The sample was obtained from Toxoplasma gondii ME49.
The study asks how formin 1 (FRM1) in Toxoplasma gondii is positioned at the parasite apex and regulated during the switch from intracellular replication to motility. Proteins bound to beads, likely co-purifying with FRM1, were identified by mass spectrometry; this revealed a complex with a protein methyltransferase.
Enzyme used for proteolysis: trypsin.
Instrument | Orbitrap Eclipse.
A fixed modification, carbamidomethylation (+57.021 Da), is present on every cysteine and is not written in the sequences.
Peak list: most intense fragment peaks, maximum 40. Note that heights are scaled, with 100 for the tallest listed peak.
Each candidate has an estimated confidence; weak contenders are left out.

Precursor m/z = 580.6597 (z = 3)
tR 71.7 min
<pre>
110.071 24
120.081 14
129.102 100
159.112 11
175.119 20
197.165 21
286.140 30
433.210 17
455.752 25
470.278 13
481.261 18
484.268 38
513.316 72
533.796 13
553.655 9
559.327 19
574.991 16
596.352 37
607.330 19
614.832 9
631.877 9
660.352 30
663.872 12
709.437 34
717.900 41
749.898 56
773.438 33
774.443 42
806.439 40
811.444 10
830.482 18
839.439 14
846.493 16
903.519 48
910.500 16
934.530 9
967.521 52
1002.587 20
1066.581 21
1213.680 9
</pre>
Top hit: KIGDLFVGHLM[+15.9949]PQLR (0.99)
PTMs: oxidation on M11; Calculated mass: 1738.9552 Da; Precursor mass error: +1.2 ppm; Cleavages seen: 11 of 14; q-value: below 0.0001
What each peak is: immonium H = 110.071; immonium F = 120.081; y1 = 175.119; internal-IGD = 286.140; internal-GDLF = 433.210; y7²⁺ = 455.752; y12³⁺ = 481.261; b9²⁺ = 484.268; y4 = 513.316; y9²⁺ = 533.796; p-CH4SO³⁺ = 559.327; p-NH3³⁺ = 574.991; y5-CH4SO = 596.352; y10²⁺ = 607.330; y11-CH4SO²⁺ = 631.877; y5 = 660.352; y11²⁺ = 663.872; y6-CH4SO = 709.437; y13-CH4SO²⁺ = 717.900; y13²⁺ = 749.898; y6 = 773.438; y14-CH4SO²⁺ = 774.443; y14²⁺ = 806.439; b8 = 830.482; y7-CH4SO = 846.493; y8-CH4SO = 903.519; y7 = 910.500; y9-CH4SO = 1002.587; y9 = 1066.581